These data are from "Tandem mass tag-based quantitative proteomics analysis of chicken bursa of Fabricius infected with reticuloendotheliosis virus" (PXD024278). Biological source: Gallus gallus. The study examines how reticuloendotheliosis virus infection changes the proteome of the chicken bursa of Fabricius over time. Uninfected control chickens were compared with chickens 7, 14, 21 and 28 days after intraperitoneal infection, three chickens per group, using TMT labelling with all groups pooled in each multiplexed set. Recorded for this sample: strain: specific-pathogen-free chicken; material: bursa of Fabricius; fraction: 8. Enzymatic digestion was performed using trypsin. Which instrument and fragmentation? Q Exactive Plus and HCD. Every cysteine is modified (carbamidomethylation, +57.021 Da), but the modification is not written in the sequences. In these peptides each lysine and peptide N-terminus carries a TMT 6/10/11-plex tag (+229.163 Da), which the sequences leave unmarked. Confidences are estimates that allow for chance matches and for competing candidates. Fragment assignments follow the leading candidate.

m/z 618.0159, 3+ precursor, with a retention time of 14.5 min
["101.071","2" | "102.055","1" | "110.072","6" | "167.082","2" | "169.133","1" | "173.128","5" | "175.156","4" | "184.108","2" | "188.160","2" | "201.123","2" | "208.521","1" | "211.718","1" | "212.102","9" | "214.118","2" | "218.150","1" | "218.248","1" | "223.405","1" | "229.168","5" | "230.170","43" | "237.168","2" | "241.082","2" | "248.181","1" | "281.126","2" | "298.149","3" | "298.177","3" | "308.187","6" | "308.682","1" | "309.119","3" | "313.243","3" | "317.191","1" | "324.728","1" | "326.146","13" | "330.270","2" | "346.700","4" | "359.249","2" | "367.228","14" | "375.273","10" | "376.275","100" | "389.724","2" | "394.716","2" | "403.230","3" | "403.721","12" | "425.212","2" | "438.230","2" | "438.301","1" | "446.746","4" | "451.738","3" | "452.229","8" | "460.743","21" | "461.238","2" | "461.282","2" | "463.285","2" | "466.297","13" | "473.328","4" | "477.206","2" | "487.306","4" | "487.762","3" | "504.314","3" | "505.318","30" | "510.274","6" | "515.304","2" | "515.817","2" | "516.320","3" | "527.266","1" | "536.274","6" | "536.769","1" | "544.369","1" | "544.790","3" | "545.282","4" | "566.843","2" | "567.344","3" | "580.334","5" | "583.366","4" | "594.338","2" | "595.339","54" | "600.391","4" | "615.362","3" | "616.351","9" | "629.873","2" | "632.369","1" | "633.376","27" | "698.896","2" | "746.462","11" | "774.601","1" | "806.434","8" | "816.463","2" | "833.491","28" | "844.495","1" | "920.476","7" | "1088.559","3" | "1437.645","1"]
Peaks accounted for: 101.07 (immonium Q); 102.06 (immonium E); 110.07 (immonium H); 173.13 (internal SI-CO); 184.11 (internal PN-CO); 201.12 (internal SI); 212.10 (internal PN); 214.12 (internal NV); 230.17 (tag ion); 298.18 (b3 2+); 308.19 (y3-H2O 2+); 308.68 (y3-NH3 2+); 317.19 (y3 2+); 326.15 (internal PNN); 346.70 (b4 2+); 359.25 (y1-NH3); 367.23 (b1); 376.28 (y1); 394.72 (b5-H2O 2+); 403.72 (b5 2+); 425.21 (internal PNNV); 438.30 (a2); 451.74 (b6-H2O 2+); 452.23 (b6-NH3 2+); 460.74 (b6 2+); 466.30 (b2); 487.31 (y2-H2O); 505.32 (y2); 510.27 (b7 2+); 544.79 (b8-H2O 2+); 545.28 (b8-NH3 2+); 567.34 (a3); 595.34 (b3); 615.36 (y3-H2O); 616.35 (y3-NH3); 633.38 (y3); 746.46 (y4); 806.43 (b5); 816.46 (y5-NH3); 833.49 (y5); 920.48 (b6); 1088.56 (b8-H2O)
Candidate sequences:
1. HVEPNNVSIQEK (0.99)
Modifications: only the fixed ones; Formula: C75[13C]8H136N20[15N]2O25; Explained intensity: 80%; Residues the ladder does not order: none